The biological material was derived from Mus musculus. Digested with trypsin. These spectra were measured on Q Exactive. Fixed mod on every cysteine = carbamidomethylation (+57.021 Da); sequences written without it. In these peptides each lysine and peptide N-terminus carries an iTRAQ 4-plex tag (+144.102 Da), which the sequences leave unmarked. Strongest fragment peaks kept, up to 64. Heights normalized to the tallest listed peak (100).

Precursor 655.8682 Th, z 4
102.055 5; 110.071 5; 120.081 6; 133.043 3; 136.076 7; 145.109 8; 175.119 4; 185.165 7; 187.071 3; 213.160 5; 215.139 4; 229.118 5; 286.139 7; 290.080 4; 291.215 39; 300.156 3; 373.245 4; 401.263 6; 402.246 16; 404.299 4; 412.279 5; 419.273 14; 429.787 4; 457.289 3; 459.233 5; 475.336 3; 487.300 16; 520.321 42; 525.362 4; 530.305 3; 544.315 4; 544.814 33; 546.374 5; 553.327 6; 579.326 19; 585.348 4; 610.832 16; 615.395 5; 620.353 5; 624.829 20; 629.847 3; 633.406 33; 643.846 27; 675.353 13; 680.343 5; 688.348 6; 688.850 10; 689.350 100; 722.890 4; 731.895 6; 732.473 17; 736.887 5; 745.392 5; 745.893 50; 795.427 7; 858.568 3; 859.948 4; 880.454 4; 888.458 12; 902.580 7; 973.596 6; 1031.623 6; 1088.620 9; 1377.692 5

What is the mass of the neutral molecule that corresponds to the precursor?
First m/z − 1.00728, then × 4: 2619.444 Da.

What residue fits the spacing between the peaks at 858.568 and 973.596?
Taking the difference yields 115.028, in agreement with aspartate (D), residue mass 115.027.

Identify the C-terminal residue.
K (lysine).

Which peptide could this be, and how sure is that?
1. KLGGTIDDCELVEGLVLTQK (prob. 0.99)

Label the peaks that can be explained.
  102.06 imm(E)
  133.04 imm(C(cam))
  145.11 cleaved tag
  185.17 int LV-28
  187.07 int EG
  213.16 int LV
  215.14 int TI
  229.12 int ID
  286.14 int VEG
  290.08 int CE
  291.22 y1
  300.16 int EGL
  373.25 b5(2+)
  401.26 y2-18
  402.25 y2-17
  419.27 y2
  429.79 b6(2+)
  487.30 b7(2+)
  520.32 y3
  544.81 b8(2+)
  615.40 y4-18
  624.83 b9(2+)
  633.41 y4
  680.34 b10-18(2+)
  689.35 b10(2+)
  732.47 y5
  736.89 b11-18(2+)
  745.89 b11(2+)
  795.43 b12(2+)
  858.57 b6
  859.95 b13(2+)
  888.46 b14(2+)
  902.58 y7
  973.60 b7
  1031.62 y8
  1088.62 b8
  1377.69 b10